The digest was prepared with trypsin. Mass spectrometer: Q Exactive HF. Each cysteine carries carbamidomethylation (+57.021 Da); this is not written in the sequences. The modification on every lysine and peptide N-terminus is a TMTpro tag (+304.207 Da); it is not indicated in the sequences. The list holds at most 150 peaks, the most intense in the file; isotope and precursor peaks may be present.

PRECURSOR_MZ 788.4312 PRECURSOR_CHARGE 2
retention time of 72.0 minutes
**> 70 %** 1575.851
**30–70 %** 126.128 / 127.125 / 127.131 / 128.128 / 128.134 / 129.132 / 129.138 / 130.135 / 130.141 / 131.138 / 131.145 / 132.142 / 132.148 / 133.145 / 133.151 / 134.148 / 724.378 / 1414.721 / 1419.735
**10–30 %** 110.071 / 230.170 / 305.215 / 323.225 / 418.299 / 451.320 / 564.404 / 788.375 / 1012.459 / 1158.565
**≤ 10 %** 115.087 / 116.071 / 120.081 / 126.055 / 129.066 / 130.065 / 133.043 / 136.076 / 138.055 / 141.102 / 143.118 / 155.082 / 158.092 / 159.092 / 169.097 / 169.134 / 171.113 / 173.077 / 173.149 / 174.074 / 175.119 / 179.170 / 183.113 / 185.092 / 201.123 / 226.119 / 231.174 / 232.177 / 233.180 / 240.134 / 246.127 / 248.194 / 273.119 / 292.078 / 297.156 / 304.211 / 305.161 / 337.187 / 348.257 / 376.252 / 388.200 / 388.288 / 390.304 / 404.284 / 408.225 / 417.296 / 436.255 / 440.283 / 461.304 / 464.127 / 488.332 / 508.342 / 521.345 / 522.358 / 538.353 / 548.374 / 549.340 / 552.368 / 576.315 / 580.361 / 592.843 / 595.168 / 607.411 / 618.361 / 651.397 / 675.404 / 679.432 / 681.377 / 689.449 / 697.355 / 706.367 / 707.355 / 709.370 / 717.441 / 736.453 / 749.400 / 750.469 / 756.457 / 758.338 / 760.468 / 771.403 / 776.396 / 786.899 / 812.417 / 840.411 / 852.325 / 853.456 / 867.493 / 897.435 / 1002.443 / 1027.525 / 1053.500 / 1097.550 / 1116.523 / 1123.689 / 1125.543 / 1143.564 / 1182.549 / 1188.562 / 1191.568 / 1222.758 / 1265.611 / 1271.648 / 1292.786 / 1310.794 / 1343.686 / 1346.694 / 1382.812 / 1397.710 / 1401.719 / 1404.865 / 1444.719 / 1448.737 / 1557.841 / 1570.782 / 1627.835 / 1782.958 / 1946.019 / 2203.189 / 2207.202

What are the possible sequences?
LMCMGDIK
Certainty: 0.99
Not ruled out: none

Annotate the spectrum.
y_1 451.320, y_2 564.404, y_3 679.432, y_4 736.453, y_5 867.493, y_6 1027.525, y_7 1158.565, b_1 418.299, b_2 549.340, b_3 709.370, b_4 840.411, b_5 897.435, b_6 1012.459, b_7 1125.543, a_1 390.304, a_2 521.345, a_3 681.377, a_4 812.417, a_7 1097.550, prec 1575.851, CMGD internal 464.127, immonium C(cam) 133.043, whole tag 305.215, reporter ion 126.128, reporter ion 127.125, reporter ion 127.131, reporter ion 128.128, reporter ion 128.134, reporter ion 129.132, reporter ion 129.138, reporter ion 130.135, reporter ion 130.141, reporter ion 131.138, reporter ion 131.145, reporter ion 132.142, reporter ion 132.148, reporter ion 133.145, reporter ion 133.151, reporter ion 134.148